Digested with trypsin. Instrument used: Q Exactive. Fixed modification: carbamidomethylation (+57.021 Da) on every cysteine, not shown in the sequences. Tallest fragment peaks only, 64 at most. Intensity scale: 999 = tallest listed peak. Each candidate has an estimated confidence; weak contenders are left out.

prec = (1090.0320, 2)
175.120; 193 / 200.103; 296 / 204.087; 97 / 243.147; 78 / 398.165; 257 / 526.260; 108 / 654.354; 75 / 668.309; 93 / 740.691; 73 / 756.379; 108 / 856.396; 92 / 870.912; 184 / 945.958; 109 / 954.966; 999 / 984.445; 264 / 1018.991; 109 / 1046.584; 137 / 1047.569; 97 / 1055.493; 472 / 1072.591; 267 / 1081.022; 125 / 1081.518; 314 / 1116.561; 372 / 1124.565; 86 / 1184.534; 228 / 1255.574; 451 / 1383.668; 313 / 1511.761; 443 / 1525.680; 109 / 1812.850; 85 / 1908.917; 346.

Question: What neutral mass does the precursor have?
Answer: Applying (m/z − 1.00728) × 2 yields 2178.049 Da.

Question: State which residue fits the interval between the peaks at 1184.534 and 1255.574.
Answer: The spacing comes out at 71.040. That corresponds to alanine (A), residue mass 71.037.

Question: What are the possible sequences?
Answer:
* AAGAPAGGDKKAEAGAGGGEFSFR, probability 99%

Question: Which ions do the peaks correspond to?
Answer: y(1) 175.120; y(8) 856.396; y(10) 984.445; y(11) 1055.493; y(12) 1184.534; y(13) 1255.574; y(14) 1383.668; y(15) 1511.761; y(15)++ 756.379; y(18)++ 870.912; y(20) 1908.917; y(20)++ 954.966; y(22)++ 1018.991; b(3) 200.103; b(9) 668.309; b(13) 1124.565; y(20)-H2O++ 945.958; parent-H2O++ 1081.022; parent-NH3++ 1081.518; internal PAGGD 398.165; internal PAGGDK 526.260

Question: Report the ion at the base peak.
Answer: m/z 954.966 is assigned as y(20)++, that is, the last 20 residues (PAGGDKKAEAGAGGGEFSFR), charge 2+.

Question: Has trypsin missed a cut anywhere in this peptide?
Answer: The missed-cleavage count is 2, with no cut after K10 and K11.

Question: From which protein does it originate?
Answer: Plectin/eS10 N-terminal domain-containing protein (DPMN_001113, A0A9D4MJB4), residues 126 to 149.

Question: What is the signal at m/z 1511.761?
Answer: That's y(15) at m/z 1511.761, in other words the last 15 residues (KKAEAGAGGGEFSFR), charge 1+.